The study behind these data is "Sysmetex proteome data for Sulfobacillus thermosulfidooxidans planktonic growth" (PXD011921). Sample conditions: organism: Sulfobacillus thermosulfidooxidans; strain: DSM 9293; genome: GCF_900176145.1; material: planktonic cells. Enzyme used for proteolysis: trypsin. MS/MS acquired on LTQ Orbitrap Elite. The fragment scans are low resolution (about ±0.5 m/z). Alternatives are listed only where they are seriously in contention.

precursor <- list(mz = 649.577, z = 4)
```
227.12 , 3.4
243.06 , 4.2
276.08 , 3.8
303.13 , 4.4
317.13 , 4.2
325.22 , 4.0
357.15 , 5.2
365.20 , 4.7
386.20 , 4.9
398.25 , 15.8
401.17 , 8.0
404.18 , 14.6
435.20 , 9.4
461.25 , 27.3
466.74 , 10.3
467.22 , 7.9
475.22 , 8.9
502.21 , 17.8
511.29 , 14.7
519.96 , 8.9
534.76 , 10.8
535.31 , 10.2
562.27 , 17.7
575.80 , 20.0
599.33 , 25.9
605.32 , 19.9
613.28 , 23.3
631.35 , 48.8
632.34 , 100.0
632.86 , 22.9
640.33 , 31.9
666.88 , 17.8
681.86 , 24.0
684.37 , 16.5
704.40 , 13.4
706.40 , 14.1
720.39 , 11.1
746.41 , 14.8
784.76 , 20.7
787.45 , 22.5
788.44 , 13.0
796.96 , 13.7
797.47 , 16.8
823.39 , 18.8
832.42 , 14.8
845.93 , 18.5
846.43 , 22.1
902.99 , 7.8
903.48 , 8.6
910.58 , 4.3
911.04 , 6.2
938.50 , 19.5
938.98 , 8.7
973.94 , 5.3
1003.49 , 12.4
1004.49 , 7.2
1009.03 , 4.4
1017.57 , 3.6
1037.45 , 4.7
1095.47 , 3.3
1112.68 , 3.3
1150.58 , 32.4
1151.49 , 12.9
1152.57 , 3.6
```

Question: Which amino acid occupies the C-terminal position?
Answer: R = arginine.

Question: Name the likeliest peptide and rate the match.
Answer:
#1 LLYEANPMAFLVEQAGGAASTGTQR [99%]

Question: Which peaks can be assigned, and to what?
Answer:
ion	m/z
b(2)	227.12
y(2)	303.13
y(6)++	325.22
y(3)-H2O	386.20
y(3)	404.18
y(4)	461.25
y(5)	562.27
y(6)-H2O	631.35
b(11)++ or y(6)-NH3	632.34
y(14)++	666.88
b(12)++	681.86
b(6)	704.40
y(7)	720.39
b(13)++	746.41
y(16)++	796.96
y(17)++	832.42
b(15)++	845.93
b(17)++	902.99
b(18)++	938.50
b(19)++	973.94
b(9) or y(20)++	1003.49
b(20)++	1017.57
b(10)	1150.58
b(10) iso1	1151.49

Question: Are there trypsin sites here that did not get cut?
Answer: The peptide contains none.